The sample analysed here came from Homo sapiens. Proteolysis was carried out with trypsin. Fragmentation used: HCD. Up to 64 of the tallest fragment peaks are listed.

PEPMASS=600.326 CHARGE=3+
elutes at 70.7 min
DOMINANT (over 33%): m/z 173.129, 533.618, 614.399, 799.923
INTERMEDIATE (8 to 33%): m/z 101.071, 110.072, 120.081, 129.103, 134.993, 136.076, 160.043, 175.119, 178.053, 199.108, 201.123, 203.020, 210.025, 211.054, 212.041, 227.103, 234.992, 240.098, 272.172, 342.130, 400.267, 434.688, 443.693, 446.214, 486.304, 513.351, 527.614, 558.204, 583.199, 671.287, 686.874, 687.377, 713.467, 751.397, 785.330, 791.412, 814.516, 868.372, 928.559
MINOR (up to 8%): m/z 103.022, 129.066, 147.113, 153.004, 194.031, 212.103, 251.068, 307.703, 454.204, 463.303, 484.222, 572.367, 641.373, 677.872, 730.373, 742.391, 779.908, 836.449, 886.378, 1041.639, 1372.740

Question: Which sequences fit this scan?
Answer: SIPEDSELNTVTLPRK
P(correct): 0.99

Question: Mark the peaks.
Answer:
mz,ion
173.129,a2
799.923,y14++
533.618,y14+++
614.399,y5
400.267,y3
558.204,int PEDSE
713.467,y6
687.377,y12++ M+1
686.874,y12++
751.397,y13++
201.123,b2
513.351,y4
814.516,y7
928.559,y8
199.108,int PE-CO
227.103,int PE
129.103,y1-H2O
342.130,int PED
791.412,y14-NH3++
671.287,int PEDSEL
147.113,y1
1041.639,y9
307.703,y5++
677.872,y12-H2O++
742.391,y13-H2O++
1372.740,y12